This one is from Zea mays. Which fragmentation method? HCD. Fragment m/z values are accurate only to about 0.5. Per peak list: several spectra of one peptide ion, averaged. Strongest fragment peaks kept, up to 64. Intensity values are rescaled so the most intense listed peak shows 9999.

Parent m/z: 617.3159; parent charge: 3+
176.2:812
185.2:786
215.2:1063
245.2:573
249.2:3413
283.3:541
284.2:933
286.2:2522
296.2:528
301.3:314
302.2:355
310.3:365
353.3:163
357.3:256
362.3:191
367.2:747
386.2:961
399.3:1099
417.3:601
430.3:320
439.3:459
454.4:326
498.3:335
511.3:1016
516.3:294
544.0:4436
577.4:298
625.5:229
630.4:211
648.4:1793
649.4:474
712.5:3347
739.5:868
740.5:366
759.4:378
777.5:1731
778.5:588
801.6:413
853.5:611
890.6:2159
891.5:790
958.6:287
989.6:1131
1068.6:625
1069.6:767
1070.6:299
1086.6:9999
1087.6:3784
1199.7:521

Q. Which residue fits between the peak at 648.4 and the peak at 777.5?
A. gap=129.1; residue=glutamate (E); residue mass=129.0

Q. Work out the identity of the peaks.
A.
1086.6 → y9
544.0 → y9(2+)
1087.6 → y9 iso1
249.2 → b2
890.6 → y7
648.4 → y5
777.5 → y6
989.6 → y8
511.3 → y4
891.5 → y7 iso1
1069.6 → y9-NH3
1068.6 → y9-H2O
778.5 → y6 iso1
1199.7 → y10
649.4 → y5 iso1
801.6 → y14(2+)
759.4 → y6-H2O
1070.6 → y9-NH3 iso1
630.4 → y5-H2O

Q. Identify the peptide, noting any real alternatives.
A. TFVDSTLPVIEHYNSK
Probability correct: 99%

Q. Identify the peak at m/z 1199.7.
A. The peak at m/z 1199.7 is assigned to y10, which represents the last 10 residues (LPVIEHYNSK), charge 1+.

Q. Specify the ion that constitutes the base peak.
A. You are looking at y9 at m/z 1086.6, which corresponds to the last 9 residues (PVIEHYNSK), charge 1+.

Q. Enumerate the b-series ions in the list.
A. b2.

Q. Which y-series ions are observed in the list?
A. y4, y5, y6, y7, y8, y9, y10 and y14.